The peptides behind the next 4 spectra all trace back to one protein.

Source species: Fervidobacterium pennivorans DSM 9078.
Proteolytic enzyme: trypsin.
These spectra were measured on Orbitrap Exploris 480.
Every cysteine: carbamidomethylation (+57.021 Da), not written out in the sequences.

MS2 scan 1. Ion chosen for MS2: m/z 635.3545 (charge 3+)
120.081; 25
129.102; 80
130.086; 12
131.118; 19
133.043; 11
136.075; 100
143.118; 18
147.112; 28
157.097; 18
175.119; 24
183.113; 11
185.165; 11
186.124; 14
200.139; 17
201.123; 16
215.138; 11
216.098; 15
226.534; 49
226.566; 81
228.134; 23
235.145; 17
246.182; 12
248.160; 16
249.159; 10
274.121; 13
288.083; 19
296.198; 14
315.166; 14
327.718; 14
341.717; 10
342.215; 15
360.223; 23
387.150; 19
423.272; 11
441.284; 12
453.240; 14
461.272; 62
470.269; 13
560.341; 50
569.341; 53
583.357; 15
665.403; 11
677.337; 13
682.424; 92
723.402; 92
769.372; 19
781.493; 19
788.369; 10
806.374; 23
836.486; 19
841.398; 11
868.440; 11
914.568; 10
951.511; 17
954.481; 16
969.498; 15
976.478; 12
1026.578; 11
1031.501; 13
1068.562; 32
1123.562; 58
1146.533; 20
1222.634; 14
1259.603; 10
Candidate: VGGKVQIVGDDLYVTNVK
Est. probability: 99%
Runners-up: none found
Assignments:
ion	m/z
Imm-Y	136.075
y6	723.402
b7	682.424
a2	129.102
y4	461.272
y10	1123.562
b6	569.341
y5	560.341
b11	1068.562
y1	147.112
y3	360.223
internal VQ	228.134
y7	836.486
internal VGDD	387.150
b8	781.493
internal GDD	288.083
b2	157.097
y8	951.511
internal VQ-CO	200.139
internal VT	201.123
internal TN	216.098
b4	342.215
a3	186.124
internal VTN	315.166
y11	1222.634
b5	441.284
y2	246.182
y1-NH3	130.086
internal VT-H2O	183.113
b7-NH3	665.403
b5-H2O	423.272
b7^2+	341.717

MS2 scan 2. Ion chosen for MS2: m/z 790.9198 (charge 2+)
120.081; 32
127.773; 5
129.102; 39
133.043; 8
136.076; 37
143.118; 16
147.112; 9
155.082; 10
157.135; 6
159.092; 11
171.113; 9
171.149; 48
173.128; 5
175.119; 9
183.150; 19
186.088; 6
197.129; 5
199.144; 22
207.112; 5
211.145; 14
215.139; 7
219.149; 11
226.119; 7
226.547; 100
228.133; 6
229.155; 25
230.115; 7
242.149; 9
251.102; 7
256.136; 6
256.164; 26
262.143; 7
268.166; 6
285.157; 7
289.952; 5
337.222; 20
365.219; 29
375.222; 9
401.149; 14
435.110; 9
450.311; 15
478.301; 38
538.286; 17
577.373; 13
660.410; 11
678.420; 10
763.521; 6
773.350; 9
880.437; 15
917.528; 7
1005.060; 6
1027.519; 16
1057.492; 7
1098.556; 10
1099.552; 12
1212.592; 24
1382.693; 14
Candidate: VVGLNAFDQVYLDK
Est. probability: 99%
Runners-up: none found
Assignments:
ion	m/z
a2	171.149
y1-H2O	129.102
Imm-Y	136.076
Imm-F	120.081
b3	256.164
y10	1212.592
b2	199.144
y4	538.286
y8	1027.519
y7	880.437
y12	1382.693
y9 isotope	1099.552
y9	1098.556
y1	147.112
y3	375.222
y2	262.143
internal GLN	285.157

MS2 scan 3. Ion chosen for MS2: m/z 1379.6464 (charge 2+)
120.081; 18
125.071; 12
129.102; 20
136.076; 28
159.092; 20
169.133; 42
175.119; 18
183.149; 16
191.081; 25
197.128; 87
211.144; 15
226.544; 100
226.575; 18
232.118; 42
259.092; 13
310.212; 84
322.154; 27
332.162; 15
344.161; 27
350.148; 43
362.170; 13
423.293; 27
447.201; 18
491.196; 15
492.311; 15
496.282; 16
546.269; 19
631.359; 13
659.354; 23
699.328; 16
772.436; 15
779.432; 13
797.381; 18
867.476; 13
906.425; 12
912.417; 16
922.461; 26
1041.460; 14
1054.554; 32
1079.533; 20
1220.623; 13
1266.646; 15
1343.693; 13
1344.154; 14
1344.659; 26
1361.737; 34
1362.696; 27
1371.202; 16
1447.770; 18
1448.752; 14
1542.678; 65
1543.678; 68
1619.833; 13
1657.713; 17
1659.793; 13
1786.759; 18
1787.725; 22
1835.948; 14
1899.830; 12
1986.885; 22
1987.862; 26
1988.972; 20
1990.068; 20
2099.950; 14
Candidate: YWPVIISIEDPFEQEDWDSYVK
Est. probability: 99%
Runners-up: none found
Assignments:
ion	m/z
internal PVI	310.212
y12 isotope	1543.678
y12	1542.678
b2	350.148
Imm-Y	136.076
a2	322.154
b5	659.354
y16	1986.885
y1-H2O	129.102
Imm-W	159.092
b4	546.269
y14	1786.759
b3	447.201
Imm-F	120.081
y6	797.381
y13	1657.713
y4	496.282
y7	912.417
b6	772.436
y17	2099.950
y8	1041.460
a5	631.359
y15	1899.830

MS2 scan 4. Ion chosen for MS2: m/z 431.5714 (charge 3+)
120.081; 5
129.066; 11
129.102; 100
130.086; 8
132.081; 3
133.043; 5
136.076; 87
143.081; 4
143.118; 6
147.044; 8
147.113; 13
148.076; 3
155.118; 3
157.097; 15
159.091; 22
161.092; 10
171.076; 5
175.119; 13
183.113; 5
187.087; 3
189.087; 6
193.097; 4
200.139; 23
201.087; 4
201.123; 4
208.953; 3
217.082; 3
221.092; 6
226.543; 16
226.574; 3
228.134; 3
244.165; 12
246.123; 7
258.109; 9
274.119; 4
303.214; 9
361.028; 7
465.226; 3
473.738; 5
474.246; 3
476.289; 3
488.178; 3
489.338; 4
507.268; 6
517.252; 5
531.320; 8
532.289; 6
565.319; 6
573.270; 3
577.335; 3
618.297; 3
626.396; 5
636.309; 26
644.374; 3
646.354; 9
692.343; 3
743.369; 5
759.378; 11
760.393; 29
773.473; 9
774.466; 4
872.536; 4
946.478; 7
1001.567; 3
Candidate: YGAEVFHTLKK
Est. probability: 99%
Runners-up: none found
Assignments:
ion	m/z
y1-H2O	129.102
Imm-Y	136.076
y1	147.113
internal GAE	258.109
y6	773.473
y1-NH3	130.086
y10^2+	565.319
b2	221.092
Imm-F	120.081
y5	626.396
a2	193.097
y4	489.338
b3-H2O	274.119
y7	872.536
y8	1001.567

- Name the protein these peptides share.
  Enolase (eno, H9UEN1).

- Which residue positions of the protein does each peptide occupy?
  VVGLNAFDQVYLDK (80-93), YGAEVFHTLKK (182-192), YWPVIISIEDPFEQEDWDSYVK (280-301), VGGKVQIVGDDLYVTNVK (306-323).

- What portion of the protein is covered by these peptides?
  They account for 65 of the protein's 431 residues (15%).